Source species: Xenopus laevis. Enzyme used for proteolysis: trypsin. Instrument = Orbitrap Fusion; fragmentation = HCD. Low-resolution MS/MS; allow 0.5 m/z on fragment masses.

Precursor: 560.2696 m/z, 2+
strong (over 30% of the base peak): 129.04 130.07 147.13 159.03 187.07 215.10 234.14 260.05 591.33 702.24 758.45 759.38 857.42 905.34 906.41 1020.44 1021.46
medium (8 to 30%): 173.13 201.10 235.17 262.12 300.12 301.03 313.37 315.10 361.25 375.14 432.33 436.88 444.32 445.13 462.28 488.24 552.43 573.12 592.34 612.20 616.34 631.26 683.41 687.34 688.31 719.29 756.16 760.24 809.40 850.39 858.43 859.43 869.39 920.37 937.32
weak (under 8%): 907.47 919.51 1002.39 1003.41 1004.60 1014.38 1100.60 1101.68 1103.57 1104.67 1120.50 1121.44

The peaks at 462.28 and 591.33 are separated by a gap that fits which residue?
Delta = 129.05; match: glutamate (E) (residue mass 129.04).

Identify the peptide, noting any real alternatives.
VDWQESDLK
Assignment confidence: 99%

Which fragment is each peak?
159.03  Imm-W
129.04  y1-H2O+
260.05  y2+
187.07  a2+
905.34  y7+
591.33  y5+
215.10  b2+
147.13  y1+
1020.44  y8+
719.29  y6+
444.32  y7-H2O++ or y4-H2O+
462.28  y4+
592.34  y5+ isotope
375.14  y3+
1003.41  y8-NH3+
1002.39  y8-H2O+
1004.60  y8-NH3+ isotope